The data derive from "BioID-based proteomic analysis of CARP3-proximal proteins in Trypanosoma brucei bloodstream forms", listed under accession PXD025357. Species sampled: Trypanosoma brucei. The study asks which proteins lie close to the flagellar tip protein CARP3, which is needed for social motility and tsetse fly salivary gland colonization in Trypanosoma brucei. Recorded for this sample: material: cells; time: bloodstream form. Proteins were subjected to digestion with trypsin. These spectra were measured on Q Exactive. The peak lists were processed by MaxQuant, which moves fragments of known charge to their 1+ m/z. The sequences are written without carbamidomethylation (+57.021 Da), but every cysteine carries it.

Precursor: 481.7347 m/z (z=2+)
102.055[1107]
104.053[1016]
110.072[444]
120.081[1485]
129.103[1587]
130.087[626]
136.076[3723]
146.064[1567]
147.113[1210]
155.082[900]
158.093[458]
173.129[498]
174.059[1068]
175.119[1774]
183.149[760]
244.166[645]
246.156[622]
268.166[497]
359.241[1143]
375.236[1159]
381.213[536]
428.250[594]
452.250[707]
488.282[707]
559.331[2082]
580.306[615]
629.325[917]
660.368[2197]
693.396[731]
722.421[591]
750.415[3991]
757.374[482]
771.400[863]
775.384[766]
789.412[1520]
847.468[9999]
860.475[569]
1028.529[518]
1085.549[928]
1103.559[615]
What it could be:
1. (ac)-METAELAR [99%]
Precursor mass error: +1.0 ppm
Backbone bonds with an ion: 6 of 7
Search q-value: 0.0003
Protein's organism: Trypanosoma brucei
Fragment matches: imm(E) at 102.055; imm(M) at 104.053; a1 at 146.064; y1-NH3 at 158.093; b1 at 174.059; y1 at 175.119; y2 at 246.156; y3 at 359.241; y4 at 488.282; y6 at 660.368; y7-H2O at 771.400; y7 at 789.412